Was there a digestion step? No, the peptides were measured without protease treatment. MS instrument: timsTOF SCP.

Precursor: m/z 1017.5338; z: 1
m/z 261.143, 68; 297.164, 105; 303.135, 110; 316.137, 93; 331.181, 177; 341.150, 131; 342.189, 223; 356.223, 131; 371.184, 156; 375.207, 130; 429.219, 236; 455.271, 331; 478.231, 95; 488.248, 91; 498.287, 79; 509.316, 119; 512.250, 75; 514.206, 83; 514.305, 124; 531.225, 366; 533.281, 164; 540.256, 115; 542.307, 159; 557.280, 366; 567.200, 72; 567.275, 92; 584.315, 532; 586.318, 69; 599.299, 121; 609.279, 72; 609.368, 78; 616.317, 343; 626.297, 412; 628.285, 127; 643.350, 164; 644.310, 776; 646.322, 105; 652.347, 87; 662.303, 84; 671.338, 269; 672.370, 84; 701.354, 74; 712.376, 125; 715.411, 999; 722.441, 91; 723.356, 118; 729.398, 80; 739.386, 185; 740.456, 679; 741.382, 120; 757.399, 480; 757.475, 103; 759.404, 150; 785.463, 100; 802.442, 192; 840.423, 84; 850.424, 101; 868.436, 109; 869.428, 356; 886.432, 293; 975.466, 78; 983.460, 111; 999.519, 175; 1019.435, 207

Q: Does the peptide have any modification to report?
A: None to report.

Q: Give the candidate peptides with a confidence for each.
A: SQSPMLLEL
Probability: 0.99

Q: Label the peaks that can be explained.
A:
715.411,y6
644.310,b6
584.315,internal PMLLE
757.399,b7
626.297,b6-H2O
531.225,b5
869.428,b8-NH3
616.317,a6
455.271,internal PMLL
886.432,b8
429.219,internal SPML
342.189,internal PML
802.442,y7
739.386,b7-H2O
999.519,prec-H2O
356.223,y3-H2O
303.135,b3
868.436,b8-H2O
316.137,internal SPM
514.206,b5-NH3
729.398,a7
261.143,y2

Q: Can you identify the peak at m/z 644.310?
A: The signal at m/z 644.310 corresponds to b6, namely the first 6 residues (SQSPML), charge 1+.

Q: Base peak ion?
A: m/z 715.411, ion y6, the last 6 residues (PMLLEL), charge 1+.